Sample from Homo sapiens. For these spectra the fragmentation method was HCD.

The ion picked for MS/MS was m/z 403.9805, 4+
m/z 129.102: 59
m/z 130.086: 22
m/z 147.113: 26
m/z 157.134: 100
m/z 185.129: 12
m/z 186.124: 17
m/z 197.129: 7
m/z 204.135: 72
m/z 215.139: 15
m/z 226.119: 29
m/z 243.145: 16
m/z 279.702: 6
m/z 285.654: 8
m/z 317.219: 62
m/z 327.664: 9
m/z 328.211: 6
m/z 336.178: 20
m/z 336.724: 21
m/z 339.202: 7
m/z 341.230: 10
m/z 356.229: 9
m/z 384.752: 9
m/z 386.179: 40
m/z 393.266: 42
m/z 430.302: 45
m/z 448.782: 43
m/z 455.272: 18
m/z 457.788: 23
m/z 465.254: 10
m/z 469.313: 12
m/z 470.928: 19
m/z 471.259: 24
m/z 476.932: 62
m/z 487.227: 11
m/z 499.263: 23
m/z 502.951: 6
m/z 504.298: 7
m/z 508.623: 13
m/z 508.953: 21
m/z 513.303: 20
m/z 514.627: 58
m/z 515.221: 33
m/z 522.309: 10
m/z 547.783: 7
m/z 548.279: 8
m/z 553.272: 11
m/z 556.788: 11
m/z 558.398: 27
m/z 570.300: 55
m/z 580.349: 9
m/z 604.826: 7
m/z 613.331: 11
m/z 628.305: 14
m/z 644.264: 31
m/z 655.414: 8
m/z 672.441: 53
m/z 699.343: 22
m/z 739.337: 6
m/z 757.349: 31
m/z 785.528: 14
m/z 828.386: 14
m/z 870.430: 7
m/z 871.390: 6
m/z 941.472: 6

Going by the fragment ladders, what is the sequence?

The neutral mass of the precursor (m/z 403.9805, 4+) is 1611.893 Da.

For the y series, read from the C-terminus and start from water plus a proton (19.018):
y1 147.113: +128.095 = K
y2 204.135: +57.022 = G
y3 317.219: +113.084 = L/I
y4 430.302: +113.083 = L/I
y5 558.398: +128.096 = K
y6 672.441: +114.043 = N
y7 785.528: +113.087 = L/I
Going from the last y ion to the whole peptide (MH+): 827.37 = a gap of unknown composition

We read the b series from the N-terminus, starting from a proton (1.007):
b2 185.129: +184.122 = a gap that could be A + L/I
b3 341.230: +156.101 = R
b4 455.272: +114.042 = N
b5 570.300: +115.028 = D
b6 699.343: +129.043 = E
b7 828.386: +129.043 = E
b8 941.472: +113.086 = L/I

Sequence with mass gaps: [184.122 Da]RNDEELNKLLGK. L stands for leucine or isoleucine, which have the same mass.

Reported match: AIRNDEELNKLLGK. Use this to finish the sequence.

184.122: AI, 184.121 by calculation
The peptide's calculated mass is 1611.894 Da.

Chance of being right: 0.99
Assignments:
* 129.102 = y1-H2O
* 130.086 = y1-NH3
* 147.113 = y1
* 157.134 = a2
* 185.129 = b2
* 186.124 = y2-H2O
* 204.135 = y2
* 243.145 = internal-NK
* 279.702 = y5^2
* 285.654 = b5^2
* 317.219 = y3
* 328.211 = y6-NH3^2
* 336.724 = y6^2
* 341.230 = b3
* 356.229 = internal-LNK
* 384.752 = y7-NH3^2
* 386.179 = internal-RND
* 393.266 = y7^2
* 430.302 = y4
* 448.782 = y8-H2O^2
* 455.272 = b4
* 457.788 = y8^2
* 469.313 = internal-LNKL
* 476.932 = y12^3
* 499.263 = internal-IRND
* 513.303 = y9-H2O^2
* 514.627 = y13^3
* 515.221 = internal-RNDE
* 522.309 = y9^2
* 553.272 = b5-NH3
* 558.398 = y5
* 570.300 = b5
* 655.414 = y6-NH3
* 672.441 = y6
* 699.343 = b6
* 785.528 = y7
* 828.386 = b7
* 941.472 = b8